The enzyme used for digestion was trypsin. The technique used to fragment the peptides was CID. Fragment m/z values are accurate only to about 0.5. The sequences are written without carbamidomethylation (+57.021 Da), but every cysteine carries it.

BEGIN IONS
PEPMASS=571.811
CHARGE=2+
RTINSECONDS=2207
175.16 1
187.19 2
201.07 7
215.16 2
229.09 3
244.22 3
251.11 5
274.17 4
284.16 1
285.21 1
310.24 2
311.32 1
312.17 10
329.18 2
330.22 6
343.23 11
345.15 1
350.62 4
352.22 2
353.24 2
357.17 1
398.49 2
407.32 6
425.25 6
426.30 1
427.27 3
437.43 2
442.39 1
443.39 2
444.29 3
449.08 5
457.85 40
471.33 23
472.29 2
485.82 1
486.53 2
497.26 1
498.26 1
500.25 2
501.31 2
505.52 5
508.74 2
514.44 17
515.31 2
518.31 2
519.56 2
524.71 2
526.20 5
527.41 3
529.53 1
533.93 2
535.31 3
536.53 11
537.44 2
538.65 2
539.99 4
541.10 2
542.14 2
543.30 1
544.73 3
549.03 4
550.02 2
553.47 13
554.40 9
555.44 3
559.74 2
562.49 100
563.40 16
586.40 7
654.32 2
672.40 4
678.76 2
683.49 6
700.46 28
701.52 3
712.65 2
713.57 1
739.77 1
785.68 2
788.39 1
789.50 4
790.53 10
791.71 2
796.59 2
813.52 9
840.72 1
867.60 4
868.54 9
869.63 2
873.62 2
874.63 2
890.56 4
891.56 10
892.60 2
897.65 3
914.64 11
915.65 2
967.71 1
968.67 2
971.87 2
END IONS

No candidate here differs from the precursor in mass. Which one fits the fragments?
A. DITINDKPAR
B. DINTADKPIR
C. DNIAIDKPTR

The peptide is DITINDKPAR (A).

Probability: 0.99
Interpreted peaks:
- 343.23: y3
- 471.33: y4
- 586.40: y5
- 700.46: y6
- 813.52: y7
- 407.32: y7++
- 914.64: y8
- 457.85: y8++
- 514.44: y9++
- 330.22: b3
- 443.39: b4
- 672.40: b6
- 683.49: y6-NH3
- 312.17: b3-H2O
- 425.25: b4-H2O
- 562.49: p-H2O++
- 426.30: b4-H2O 13C
- 472.29: y4 13C
- 701.52: y6 13C
- 915.65: y8 13C